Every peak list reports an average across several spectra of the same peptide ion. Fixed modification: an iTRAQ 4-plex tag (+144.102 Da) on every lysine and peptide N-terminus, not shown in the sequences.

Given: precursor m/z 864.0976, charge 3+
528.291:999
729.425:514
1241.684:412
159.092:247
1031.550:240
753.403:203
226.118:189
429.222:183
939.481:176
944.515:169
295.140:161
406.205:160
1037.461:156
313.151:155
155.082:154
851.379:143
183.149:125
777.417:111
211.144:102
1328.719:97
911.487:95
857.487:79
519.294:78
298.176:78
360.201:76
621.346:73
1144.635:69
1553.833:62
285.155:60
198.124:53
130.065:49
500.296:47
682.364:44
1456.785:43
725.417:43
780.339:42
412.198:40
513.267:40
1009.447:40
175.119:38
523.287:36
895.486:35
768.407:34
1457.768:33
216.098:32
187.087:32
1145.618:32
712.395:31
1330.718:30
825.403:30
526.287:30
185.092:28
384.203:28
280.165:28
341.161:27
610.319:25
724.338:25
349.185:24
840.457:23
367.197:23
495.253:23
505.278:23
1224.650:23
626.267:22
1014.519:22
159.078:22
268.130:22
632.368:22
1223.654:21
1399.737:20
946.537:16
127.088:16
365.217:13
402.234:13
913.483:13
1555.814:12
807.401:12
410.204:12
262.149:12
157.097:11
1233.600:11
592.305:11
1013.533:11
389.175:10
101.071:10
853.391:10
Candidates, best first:
* SQS(+79.97)VPGAWPGASPLSSQPLLGSSR - near certain
Modified residues: phosphorylation on S3
Molecular formula: C107[13C]3H177N31[15N]O38P
Monoisotopic mass: 2589.2710 Da
Intensity explained: 88%
Species: Mus musculus
Ions assigned:
imm(Q)	101.071
internal PG-CO	127.088
internal PG	155.082
internal SP-CO	157.097
internal AS	159.078
imm(W)	159.092
y1	175.119
internal PL-CO	183.149
internal SP	185.092
internal QP-CO	198.124
internal PL	211.144
internal SQ	216.098
internal QP	226.118
y2	262.149
internal SPL-H2O	280.165
internal SQP-H2O	295.140
internal SPL	298.176
internal SQP	313.151
internal WPG	341.161
y3	349.185
b2	360.201
y7++	365.217
y4-NH3	389.175
y4	406.205
internal PGASP	410.204
internal PGAW	412.198
b3-H3PO4	429.222
internal PLSSQ	513.267
y5	519.294
internal PGASPL	523.287
b4-H3PO4	528.291
internal PLSSQP	610.319
y12++	621.346
b4	626.267
y6	632.368
b6-H3PO4	682.364
y7-NH3	712.395
y7	729.425
b7-H3PO4	753.403
y16-H2O++	768.407
y16++	777.417
b6	780.339
y8-NH3	840.457
b7	851.379
y8	857.487
b8-H3PO4	939.481
y9	944.515
y10-H2O	1013.533
y10-NH3	1014.519
y10	1031.550
b8	1037.461
y11	1144.635
y12-NH3	1224.650
y12	1241.684
y13	1328.719
y15	1456.785
y15 M+1	1457.768
y16	1553.833

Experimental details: In terms of species, the sample is from Mus musculus. Precursors were fragmented using HCD.